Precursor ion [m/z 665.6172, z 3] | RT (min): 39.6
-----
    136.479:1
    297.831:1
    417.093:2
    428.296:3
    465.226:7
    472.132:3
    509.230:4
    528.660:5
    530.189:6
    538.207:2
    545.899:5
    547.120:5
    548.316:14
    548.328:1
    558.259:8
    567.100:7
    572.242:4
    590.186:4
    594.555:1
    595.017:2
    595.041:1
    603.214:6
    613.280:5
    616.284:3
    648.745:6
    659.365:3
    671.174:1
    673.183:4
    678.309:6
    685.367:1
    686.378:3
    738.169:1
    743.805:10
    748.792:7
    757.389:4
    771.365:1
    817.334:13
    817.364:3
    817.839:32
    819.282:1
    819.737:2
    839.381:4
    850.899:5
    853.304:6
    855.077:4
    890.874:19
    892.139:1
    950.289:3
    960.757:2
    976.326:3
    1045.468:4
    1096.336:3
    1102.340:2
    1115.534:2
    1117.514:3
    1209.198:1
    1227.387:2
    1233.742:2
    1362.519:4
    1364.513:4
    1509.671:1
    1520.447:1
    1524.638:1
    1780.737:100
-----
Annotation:
ion	m/z
y7^2+	465.226
b4	509.230
y4	548.316
y9^2+	558.259
y10-H2O^2+	613.280
y5	685.367
y11^2+	743.805
y12^2+	817.334
y13^2+	890.874
y13	1780.737
Potential peptides:
#1 DVFFY(ph)QADDEHYIPR (prob. 99%)
Modified residues: phosphorylation on Y5; Elemental formula: C89H120N21O30P; Calculated monoisotopic mass: 1993.8248 Da; Precursor error: +2.5 ppm; Matched intensity: 48%; Cleavages seen: 7 of 14; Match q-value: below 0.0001; Measured neutral mass: 1993.830 Da; Stretches of unproven order: D1-V2, Y5-Q6, A7-D8, D9-E10, Y12-R15

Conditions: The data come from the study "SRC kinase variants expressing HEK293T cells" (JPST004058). The sample was sourced from Homo sapiens. Sample conditions: strain: HEK293T; material: cell lysate; extract: TiO2 phosphopeptide enrichment. The proteins were cleaved with trypsin.